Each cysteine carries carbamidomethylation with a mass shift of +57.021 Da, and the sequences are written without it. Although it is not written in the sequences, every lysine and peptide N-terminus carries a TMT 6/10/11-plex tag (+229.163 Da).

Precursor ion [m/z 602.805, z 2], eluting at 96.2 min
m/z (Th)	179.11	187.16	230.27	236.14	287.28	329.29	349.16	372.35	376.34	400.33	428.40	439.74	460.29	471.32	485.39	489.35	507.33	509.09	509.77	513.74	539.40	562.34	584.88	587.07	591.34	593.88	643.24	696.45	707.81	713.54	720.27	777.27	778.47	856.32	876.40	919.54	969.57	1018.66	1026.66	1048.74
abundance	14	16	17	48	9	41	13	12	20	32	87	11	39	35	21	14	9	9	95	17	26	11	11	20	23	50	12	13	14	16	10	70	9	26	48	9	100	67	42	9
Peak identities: 179.11 is y1+, 236.14 is y2+, 329.29 is b1+, 349.16 is y3+, 400.33 is a2+, 428.40 is b2+, 485.39 is b3+, 509.09 is y4+, 593.88 is precursor-H2O++, 696.45 is b5+, 720.27 is y6+, 777.27 is y7+, 876.40 is y8+, 969.57 is b7+, 1026.66 is b8+
Proposed sequence: VVGPNCLGC
Conf.: near certain
Formula: C47[13C]4H86N13[15N]O15S2
Matched intensity: 52%
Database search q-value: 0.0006
Protein: Acetyl-CoA synthetase (PAPYR_1269, A0ABQ8UX06)
Taxon: Paratrimastix pyriformis
Precursor neutral mass: 1203.595 Da
Order taken from the database: P4-N5

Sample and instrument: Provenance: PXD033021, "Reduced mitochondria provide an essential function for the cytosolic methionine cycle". The sample is from Paratrimastix pyriformis. Conditions of this sample: material: cells; tmt channels: differential centrifugation subcellular fractions (LOPIT). The proteins underwent trypsin digestion. Recorded with CID fragmentation (instrument: Orbitrap Fusion). Fragment tolerance: 0.5 m/z.